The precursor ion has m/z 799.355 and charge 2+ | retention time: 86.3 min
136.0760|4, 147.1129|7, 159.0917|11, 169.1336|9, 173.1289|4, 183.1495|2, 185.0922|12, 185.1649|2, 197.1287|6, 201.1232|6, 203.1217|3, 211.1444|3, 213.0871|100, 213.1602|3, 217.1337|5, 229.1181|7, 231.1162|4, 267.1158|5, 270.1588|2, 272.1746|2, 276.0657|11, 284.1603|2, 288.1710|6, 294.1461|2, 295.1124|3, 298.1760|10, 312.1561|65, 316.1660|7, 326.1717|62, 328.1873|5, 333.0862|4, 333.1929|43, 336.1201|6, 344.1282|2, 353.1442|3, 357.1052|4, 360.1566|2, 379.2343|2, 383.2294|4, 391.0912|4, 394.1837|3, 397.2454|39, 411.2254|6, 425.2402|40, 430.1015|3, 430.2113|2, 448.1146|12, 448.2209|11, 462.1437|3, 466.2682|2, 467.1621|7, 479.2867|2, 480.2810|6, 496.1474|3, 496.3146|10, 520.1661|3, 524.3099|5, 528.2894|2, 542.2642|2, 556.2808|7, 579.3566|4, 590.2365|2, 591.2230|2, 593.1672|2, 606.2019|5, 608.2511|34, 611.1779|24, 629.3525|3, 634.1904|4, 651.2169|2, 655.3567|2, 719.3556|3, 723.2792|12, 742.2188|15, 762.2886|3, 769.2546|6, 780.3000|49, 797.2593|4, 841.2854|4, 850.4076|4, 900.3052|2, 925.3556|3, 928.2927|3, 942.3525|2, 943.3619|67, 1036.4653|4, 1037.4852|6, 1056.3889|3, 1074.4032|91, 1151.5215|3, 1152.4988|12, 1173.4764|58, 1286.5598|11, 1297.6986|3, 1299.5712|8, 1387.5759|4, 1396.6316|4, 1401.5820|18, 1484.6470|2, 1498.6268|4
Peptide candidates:
#1 VPDIVMYGDC(+57.02)DWK (confidence 0.99)
PTMs: carbamidomethylation on C10
Elemental formula: C71H104N16O22S2
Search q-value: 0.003
Protein: Cytosol aminopeptidase domain-containing protein (g.36720, A0A1B6EUW7)
Residues: 6-18
Fragment annotation: 136.0760 Y immonium | 147.1129 y1 | 159.0917 W immonium | 169.1336 a2 | 185.0922 PD-CO internal | 185.1649 IV-CO internal | 197.1287 b2 | 201.1232 DI-CO internal | 203.1217 VM-CO internal | 213.0871 PD internal | 213.1602 IV internal | 229.1181 DI internal | 231.1162 VM internal | 267.1158 MY-CO internal | 276.0657 DC(+57.02) internal | 284.1603 a3 | 294.1461 b3-H2O | 295.1124 MY internal | 312.1561 b3 | 316.1660 y2-NH3 | 326.1717 PDI internal | 328.1873 DIV internal | 333.0862 GDC(+57.02) internal | 333.1929 y2 | 336.1201 YGD internal | 391.0912 DC(+57.02)D internal | 394.1837 VMY internal | 397.2454 a4 | 425.2402 b4 | 430.2113 y3-H2O | 448.1146 GDC(+57.02)D internal | 448.2209 y3 | 462.1437 C(+57.02)DW internal | 467.1621 MYGD internal | 496.1474 YGDC(+57.02) internal | 496.3146 a5 | 524.3099 b5 | 556.2808 PDIVM internal | 590.2365 y4-H2O | 591.2230 y4-NH3 | 608.2511 y4 | 655.3567 b6 | 723.2792 y5 | 762.2886 y6-H2O | 780.3000 y6 | 925.3556 y7-H2O | 943.3619 y7 | 1056.3889 y8-H2O | 1074.4032 y8 | 1173.4764 y9 | 1286.5598 y10 | 1401.5820 y11 | 1498.6268 y12

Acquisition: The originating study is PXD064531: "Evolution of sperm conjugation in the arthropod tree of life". Digestion of the proteins employed trypsin. Which instrument? Orbitrap Fusion Lumos.